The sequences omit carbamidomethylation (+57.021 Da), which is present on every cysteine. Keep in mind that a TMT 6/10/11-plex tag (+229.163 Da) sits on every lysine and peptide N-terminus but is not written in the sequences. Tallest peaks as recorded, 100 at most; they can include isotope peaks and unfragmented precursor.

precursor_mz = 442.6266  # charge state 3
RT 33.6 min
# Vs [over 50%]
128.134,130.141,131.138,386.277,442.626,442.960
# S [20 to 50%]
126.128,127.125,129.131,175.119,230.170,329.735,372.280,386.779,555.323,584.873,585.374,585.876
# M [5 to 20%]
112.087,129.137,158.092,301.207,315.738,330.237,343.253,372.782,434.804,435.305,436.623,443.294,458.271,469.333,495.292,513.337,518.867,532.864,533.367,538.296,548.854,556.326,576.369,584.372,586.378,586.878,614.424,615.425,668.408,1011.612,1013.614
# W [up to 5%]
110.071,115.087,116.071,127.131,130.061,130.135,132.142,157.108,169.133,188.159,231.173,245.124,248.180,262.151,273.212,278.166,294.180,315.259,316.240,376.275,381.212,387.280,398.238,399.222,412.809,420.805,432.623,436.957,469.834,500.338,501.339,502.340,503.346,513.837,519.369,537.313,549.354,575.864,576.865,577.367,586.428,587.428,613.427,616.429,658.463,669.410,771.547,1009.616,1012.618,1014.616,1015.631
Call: AKLPPVSR (high)
Precursor error: -1.3 ppm; Explained intensity: 70%; Bond coverage: 6 of 7; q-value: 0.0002; Order not fixed by the main ion series: P5-V6
Peak assignments: 112.09 -> immonium R-NH3 | 126.13 -> reporter ion | 127.13 -> reporter ion | 127.13 -> reporter ion | 128.13 -> reporter ion | 129.13 -> reporter ion | 129.14 -> reporter ion | 130.14 -> reporter ion | 130.14 -> reporter ion | 131.14 -> reporter ion | 132.14 -> reporter ion+i | 157.11 -> y1-H2O | 158.09 -> y1-NH3 | 175.12 -> y1 | 230.17 -> whole tag | 231.17 -> whole tag+i | 245.12 -> y2-NH3 | 262.15 -> y2 | 273.21 -> a1 | 278.17 -> y5(2+) | 294.18 -> PPV internal | 301.21 -> b1 | 329.74 -> b2(2+) | 330.24 -> b2(2+)+i | 381.21 -> PPVS internal | 386.28 -> b3(2+) | 386.78 -> b3(2+)+i | 387.28 -> b3(2+)+2i | 434.80 -> b4(2+) | 435.31 -> b4(2+)+i | 436.62 -> parent-H2O(3+) | 436.96 -> parent-H2O(3+)+i | 442.63 -> parent(3+) | 442.96 -> parent(3+)+i | 443.29 -> parent(3+)+2i | 458.27 -> y4 | 513.34 -> y7(2+) | 513.84 -> y7(2+)+i | 532.86 -> b6(2+) | 533.37 -> b6(2+)+i | 537.31 -> y5-H2O | 538.30 -> y5-NH3 | 555.32 -> y5 | 556.33 -> y5+i | 658.46 -> b2 | 668.41 -> y6 | 669.41 -> y6+i | 771.55 -> b3

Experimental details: The proteins had been digested by trypsin.